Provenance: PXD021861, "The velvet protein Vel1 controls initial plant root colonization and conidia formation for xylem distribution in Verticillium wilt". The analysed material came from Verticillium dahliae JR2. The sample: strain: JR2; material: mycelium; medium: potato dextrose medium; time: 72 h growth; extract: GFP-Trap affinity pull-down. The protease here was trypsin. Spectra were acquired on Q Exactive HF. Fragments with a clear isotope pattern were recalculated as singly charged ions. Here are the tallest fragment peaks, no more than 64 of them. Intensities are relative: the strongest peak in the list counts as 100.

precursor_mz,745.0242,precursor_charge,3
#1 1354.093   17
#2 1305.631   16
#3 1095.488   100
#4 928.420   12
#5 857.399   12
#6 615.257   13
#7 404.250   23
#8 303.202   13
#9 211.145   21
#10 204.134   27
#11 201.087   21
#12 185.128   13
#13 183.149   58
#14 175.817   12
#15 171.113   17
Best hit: IAEAEDVAEPLGEDDGFATVGK
Conf.: 90%
Modified residues: none
Matched intensity: 86%
Source protein: Eukaryotic translation initiation factor 3 subunit C (NIP1, A0A366PA69)
Protein's organism: Verticillium dahliae
Residues whose order the peaks leave open: I1-A2, E3-E9, P10-L11, G12-A18, G21-K22
Fragment matches:
1095.488	y11
183.149	internal-PL-CO
204.134	y2
404.250	y4
211.145	internal-PL
201.087	internal-AE
171.113	internal-VA
1305.631	y13
185.128	b2
303.202	y3
928.420	b9